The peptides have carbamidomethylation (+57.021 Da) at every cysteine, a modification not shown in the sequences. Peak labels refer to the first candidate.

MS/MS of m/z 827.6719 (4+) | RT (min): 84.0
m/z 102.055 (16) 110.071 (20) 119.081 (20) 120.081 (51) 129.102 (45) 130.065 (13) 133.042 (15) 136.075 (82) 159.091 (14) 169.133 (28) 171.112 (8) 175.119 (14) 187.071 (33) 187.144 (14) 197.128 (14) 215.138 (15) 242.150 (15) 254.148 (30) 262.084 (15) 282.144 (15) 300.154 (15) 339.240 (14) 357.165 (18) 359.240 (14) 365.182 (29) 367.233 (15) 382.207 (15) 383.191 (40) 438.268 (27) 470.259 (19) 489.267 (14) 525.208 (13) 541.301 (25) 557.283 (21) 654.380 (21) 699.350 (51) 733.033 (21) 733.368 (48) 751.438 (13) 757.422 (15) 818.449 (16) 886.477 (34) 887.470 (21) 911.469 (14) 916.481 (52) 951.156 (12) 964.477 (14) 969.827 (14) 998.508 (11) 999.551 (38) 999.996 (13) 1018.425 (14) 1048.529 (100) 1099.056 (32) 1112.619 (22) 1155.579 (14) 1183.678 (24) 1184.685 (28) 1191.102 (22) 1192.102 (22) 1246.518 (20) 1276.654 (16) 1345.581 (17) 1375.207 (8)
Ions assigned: 187.144 -> y3++ +IKI, 1246.518 -> y9, 999.996 -> y16++, 1048.529 -> y17++ +P, 699.350 -> y17+++, 1099.056 -> y18++ +T, 733.033 -> y18+++, 1155.579 -> y19++ +L, 1191.102 -> y20++ +A, 916.481 -> y24+++, 969.827 -> y25+++ +C, 187.071 -> b2 +EG, 300.154 -> b3 +L, 998.508 -> b10, 282.144 -> b3-H2O, 383.191 -> b4-H2O, 102.055 -> a1, 242.150 -> internal GIA, 254.148 -> internal PVG, 367.233 -> internal PVGI, 438.268 -> internal PVGIA, 110.071 -> imm(H), 133.042 -> imm(C(cam)), 159.091 -> imm(W), 733.368 -> y18+++ isotope
Ranked matches:
1. EGLTCPVGIALTPKGQ[Deamidated]LLVLDCWDHCIKI (confidence 90%)
Mods: deamidation on Q16
Calculated monoisotopic mass: 3306.6815 Da
Error: -6.9 ppm
Intensity explained: 44%
Bonds covered: 11 of 28
Protein match: E3 ubiquitin-protein ligase TRIM32 (TRIM32, Q13049)
Location: 614-642
Organism: Homo sapiens
Residues the ladder does not order: E1-G2, P6-I9, K14-L20, D21-C26, I27-I29

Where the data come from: The sample is from Homo sapiens. Dissociation method: HCD.